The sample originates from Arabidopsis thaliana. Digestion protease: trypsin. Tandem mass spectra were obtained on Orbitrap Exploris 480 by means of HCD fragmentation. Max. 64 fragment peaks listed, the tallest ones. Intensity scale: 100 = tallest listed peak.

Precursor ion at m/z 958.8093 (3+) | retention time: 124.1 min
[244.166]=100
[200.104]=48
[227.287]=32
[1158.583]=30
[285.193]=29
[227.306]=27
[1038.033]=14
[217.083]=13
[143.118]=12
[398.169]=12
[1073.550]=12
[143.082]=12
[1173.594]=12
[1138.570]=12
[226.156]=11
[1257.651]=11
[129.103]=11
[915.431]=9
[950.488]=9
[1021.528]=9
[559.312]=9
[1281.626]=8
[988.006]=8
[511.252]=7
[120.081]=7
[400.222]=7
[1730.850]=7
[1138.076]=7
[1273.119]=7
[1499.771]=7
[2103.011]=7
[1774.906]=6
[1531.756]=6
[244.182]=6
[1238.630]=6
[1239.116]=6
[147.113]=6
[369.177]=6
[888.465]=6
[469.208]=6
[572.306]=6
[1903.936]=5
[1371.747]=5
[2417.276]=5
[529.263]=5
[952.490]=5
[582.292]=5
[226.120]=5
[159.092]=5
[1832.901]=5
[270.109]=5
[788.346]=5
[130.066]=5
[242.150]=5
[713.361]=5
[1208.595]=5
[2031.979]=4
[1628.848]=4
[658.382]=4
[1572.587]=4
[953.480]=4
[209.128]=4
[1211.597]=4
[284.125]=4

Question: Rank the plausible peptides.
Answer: AAGLSEAEATAQFQELVHAYEVLSDPK
Estimated confidence: almost certain

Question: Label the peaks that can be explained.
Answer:
- immonium F, 120.081
- y1-H2O, 129.103
- b2, 143.082
- y1, 147.113
- b3, 200.104
- internal SE, 217.083
- y2-H2O, 226.156
- internal AGL, 242.150
- y2, 244.166
- b5, 400.222
- b6-H2O, 511.252
- b6, 529.263
- y5, 559.312
- b7-H2O, 582.292
- y6, 658.382
- y8, 950.488
- y9, 1021.528
- y18++, 1038.033
- y19++, 1073.550
- y20++, 1138.076
- y20++ M+1, 1138.570
- y10, 1158.583
- y21++, 1173.594
- y11, 1257.651
- y23-NH3++, 1273.119
- y23++, 1281.626
- y13, 1499.771
- y15, 1774.906

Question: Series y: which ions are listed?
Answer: y1, y2, y5, y6, y8, y9, y10, y11, y13, y15, y18, y19, y20, y21 and y23.